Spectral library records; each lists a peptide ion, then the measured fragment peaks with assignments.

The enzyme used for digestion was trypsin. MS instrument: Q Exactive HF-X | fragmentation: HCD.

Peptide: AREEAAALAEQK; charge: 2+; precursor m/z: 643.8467
1. {101.073, 14} <Imm-Q>
2. {102.057, 8} <Imm-E>
3. {110.073, 22}
4. {124.041, 7}
5. {129.104, 90} <y1-H2O>
6. {130.088, 27} <y1-NH3>
7. {145.100, 9}
8. {147.115, 59} <y1>
9. {201.090, 13} <int(EA)>
10. {211.121, 11} <b2-NH3>
11. {239.154, 7}
12. {240.102, 8}
13. {240.138, 19}
14. {244.168, 7}
15. {246.160, 11}
16. {257.165, 29} <y2-H2O>
17. {258.147, 60} <y2-NH3>
18. {275.176, 42} <y2>
19. {300.930, 33}
20. {321.078, 13}
21. {350.182, 8} <b7²⁺>
22. {351.171, 8}
23. {369.182, 8}
24. {386.209, 23} <y3-H2O>
25. {404.223, 14} <y3>
26. {406.722, 16} <b8²⁺>
27. {418.679, 16}
28. {437.255, 7}
29. {442.242, 18} <b9²⁺>
30. {464.245, 20}
31. {475.258, 29} <y4>
32. {486.233, 7} <b4>
33. {497.227, 8}
34. {526.246, 10}
35. {526.755, 7}
36. {529.249, 7}
37. {537.255, 21}
38. {547.782, 7}
39. {588.344, 11} <y5>
40. {596.303, 20}
41. {600.320, 9}
42. {604.320, 27}
43. {612.839, 7}
44. {613.328, 44}
45. {613.747, 8}
46. {619.837, 9}
47. {625.323, 18}
48. {626.314, 14}
49. {628.307, 9}
50. {632.308, 45}
51. {634.335, 62}
52. {659.382, 9} <y6>
53. {671.355, 7} <a7>
54. {699.353, 40} <b7>
55. {784.447, 9} <a8>
56. {812.438, 64} <b8>
57. {855.489, 8}
58. {883.476, 57} <b9>
59. {903.483, 12}
60. {984.525, 18} <a10>
61. {1012.521, 100} <b10>
62. {1060.532, 7}
63. {1140.584, 48} <b11>
64. {1141.571, 23}
Estimated confidence: secure, 99%

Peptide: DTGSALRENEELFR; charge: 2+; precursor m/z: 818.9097
1. {120.083, 7} <Imm-F>
2. {129.104, 3}
3. {136.078, 3}
4. {158.095, 4} <y1-NH3>
5. {175.121, 20} <y1>
6. {186.090, 3}
7. {197.131, 3}
8. {207.116, 4}
9. {214.158, 9}
10. {235.112, 3}
11. {242.153, 4}
12. {243.137, 2} <int(EL)>
13. {256.096, 3} <b3-H2O>
14. {299.176, 4}
15. {300.928, 6}
16. {305.164, 4} <y2-NH3>
17. {305.190, 3}
18. {325.192, 2}
19. {349.155, 11}
20. {361.191, 3}
21. {370.215, 3}
22. {392.200, 2}
23. {420.193, 12}
24. {425.245, 2}
25. {435.279, 10} <y3>
26. {488.257, 3}
27. {533.276, 2}
28. {551.286, 5}
29. {564.322, 11} <y4>
30. {591.282, 3}
31. {673.372, 3}
32. {710.876, 3} <y12²⁺>
33. {753.374, 3}
34. {761.397, 100} <y13²⁺>
35. {790.411, 3}
36. {796.900, 4}
37. {801.392, 5}
38. {807.414, 3} <y6>
39. {809.908, 14} <prec-H2O²⁺>
40. {810.405, 32} <prec-NH3²⁺>
41. {830.415, 3} <b8>
42. {840.394, 9}
43. {861.472, 3}
44. {918.497, 8}
45. {919.485, 3}
46. {936.448, 5} <y7>
47. {953.482, 2}
48. {1032.534, 6}
49. {1033.527, 6}
50. {1067.540, 6}
51. {1073.499, 7} <b10>
52. {1075.534, 5} <y8-NH3>
53. {1103.584, 10}
54. {1104.573, 12}
55. {1163.568, 3}
56. {1188.619, 3} <y9-NH3>
57. {1196.568, 7}
58. {1202.550, 9} <b11>
59. {1216.649, 3}
60. {1217.663, 3}
61. {1295.639, 3}
62. {1315.634, 5} <b12>
63. {1396.708, 7}
64. {1462.692, 5} <b13>
Estimated confidence: secure, 99%

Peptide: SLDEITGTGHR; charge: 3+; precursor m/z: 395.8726
1. {102.057, 3} <Imm-E>
2. {104.055, 2}
3. {110.073, 9} <Imm-H>
4. {120.083, 3}
5. {128.109, 4}
6. {129.104, 5}
7. {130.089, 3}
8. {136.077, 2}
9. {147.115, 4}
10. {173.131, 100} <a2>
11. {175.121, 18} <y1>
12. {181.063, 3}
13. {183.115, 2} <b2-H2O>
14. {187.147, 3} <int(IT-CO)>
15. {197.131, 2} <int(IT-H2O)>
16. {199.075, 3}
17. {201.126, 17} <b2>
18. {215.142, 11} <int(IT)>
19. {217.085, 17} <int(DE-CO)>
20. {219.152, 3}
21. {229.122, 3} <int(LD)>
22. {237.125, 3}
23. {243.138, 3} <int(EI)>
24. {245.080, 37} <int(DE)>
25. {269.111, 3}
26. {270.656, 2}
27. {290.150, 3}
28. {300.936, 2}
29. {305.660, 3} <y6-H2O²⁺>
30. {314.666, 5} <y6²⁺>
31. {316.154, 3} <b3>
32. {338.187, 10}
33. {358.166, 5} <int(LDE)>
34. {369.205, 9} <y3>
35. {371.209, 4} <y7²⁺>
36. {373.263, 2}
37. {387.166, 2}
38. {404.194, 14}
39. {415.162, 3}
40. {422.244, 2}
41. {426.725, 3} <y8-H2O²⁺>
42. {456.754, 3}
43. {459.214, 2} <int(DEIT)>
44. {469.229, 4}
45. {470.253, 6} <y4>
46. {471.779, 6}
47. {483.207, 5}
48. {493.241, 3} <y9²⁺>
49. {503.264, 5}
50. {509.266, 3} <y5-H2O>
51. {527.276, 32} <y5>
52. {536.300, 5}
53. {546.307, 5}
54. {561.825, 2}
55. {568.296, 3}
56. {584.299, 2}
57. {588.392, 2}
58. {610.314, 5} <y6-H2O>
59. {611.305, 3}
60. {618.294, 4}
61. {628.325, 45} <y6>
62. {683.329, 6}
63. {741.410, 11} <y7>
64. {843.480, 4}
Estimated confidence: secure, 99%